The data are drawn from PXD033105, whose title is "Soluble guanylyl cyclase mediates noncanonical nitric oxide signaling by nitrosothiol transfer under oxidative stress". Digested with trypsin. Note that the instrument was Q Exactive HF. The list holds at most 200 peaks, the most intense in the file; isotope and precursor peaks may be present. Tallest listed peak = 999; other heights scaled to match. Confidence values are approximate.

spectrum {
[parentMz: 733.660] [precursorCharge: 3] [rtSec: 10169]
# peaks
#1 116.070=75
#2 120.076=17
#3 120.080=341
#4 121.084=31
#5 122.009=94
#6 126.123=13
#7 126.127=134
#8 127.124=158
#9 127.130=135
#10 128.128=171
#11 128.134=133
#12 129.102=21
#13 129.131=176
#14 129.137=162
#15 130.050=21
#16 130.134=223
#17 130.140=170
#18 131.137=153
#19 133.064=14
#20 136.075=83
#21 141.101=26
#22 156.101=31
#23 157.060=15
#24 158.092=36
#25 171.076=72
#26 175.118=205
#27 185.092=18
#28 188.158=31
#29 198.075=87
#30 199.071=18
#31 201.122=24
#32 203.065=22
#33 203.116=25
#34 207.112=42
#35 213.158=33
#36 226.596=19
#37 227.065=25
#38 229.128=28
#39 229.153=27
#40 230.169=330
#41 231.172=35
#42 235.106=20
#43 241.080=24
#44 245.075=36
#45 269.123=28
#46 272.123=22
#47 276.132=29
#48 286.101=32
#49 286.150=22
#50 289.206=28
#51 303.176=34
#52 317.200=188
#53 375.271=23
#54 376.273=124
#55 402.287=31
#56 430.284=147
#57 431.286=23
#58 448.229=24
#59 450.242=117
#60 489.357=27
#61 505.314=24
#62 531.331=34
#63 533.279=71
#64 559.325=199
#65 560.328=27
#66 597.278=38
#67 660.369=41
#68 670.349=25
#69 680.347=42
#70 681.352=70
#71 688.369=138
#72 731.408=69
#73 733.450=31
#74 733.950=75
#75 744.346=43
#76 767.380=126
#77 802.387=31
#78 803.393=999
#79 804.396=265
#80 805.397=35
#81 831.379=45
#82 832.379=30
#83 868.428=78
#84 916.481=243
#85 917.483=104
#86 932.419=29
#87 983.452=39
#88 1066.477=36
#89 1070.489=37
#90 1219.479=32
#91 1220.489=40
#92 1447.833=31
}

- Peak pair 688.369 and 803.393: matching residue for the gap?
  A residue mass of 115.027, that of aspartate (D), matches the observed gap of 115.024.

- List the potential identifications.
    [TMT6plex]-SLEEDIC[Methylthio]SDTSFM[Oxidation]FQR (0.90)

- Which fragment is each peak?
  803.393 [b5], 120.080 [Imm-F], 230.169 [whole tag], 804.396 [b5+i], 916.481 [b6], 130.134 [reporter ion], 175.118 [y1], 559.325 [b3], 317.200 [b1], 129.131 [reporter ion], 128.128 [reporter ion], 130.140 [reporter ion], 129.137 [reporter ion], 127.124 [reporter ion], 131.137 [reporter ion], 430.284 [b2], 688.369 [b4], 127.130 [reporter ion], 126.127 [reporter ion], 128.134 [reporter ion], 767.380 [y6-64], 450.242 [y3], 917.483 [b6+i], 868.428 [y7-64], 533.279 [y4-64], 831.379 [y6], 744.346 [y5], 207.112 [int SF-28], 680.347 [y5-64], 660.369 [a4], 1220.489 [y10-64+i], 983.452 [y8-64], 597.278 [y4], 1070.489 [y9-64], 245.075 [int ED], 158.092 [y1-17], 805.397 [b5+2i], 231.172 [whole tag+i], 303.176 [y2], 531.331 [a3], 1219.479 [y10-64], 402.287 [a2], 121.084 [Imm-F+i], 832.379 [y6+i], 276.132 [int FQ], 932.419 [y7], 289.206 [a1], 560.328 [b3+i], 227.065 [int ED-18], 431.286 [b2+i], 286.150 [y2-17], 203.065 [int SD], 235.106 [int SF], 126.123 [reporter ion]

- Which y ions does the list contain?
  y1, y2, y3, y4, y5, y6 and y7.

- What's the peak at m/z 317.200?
  What appears at m/z 317.200 is b1, namely the first residue (S), charge 1+.

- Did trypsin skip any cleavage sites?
  No missed cleavages.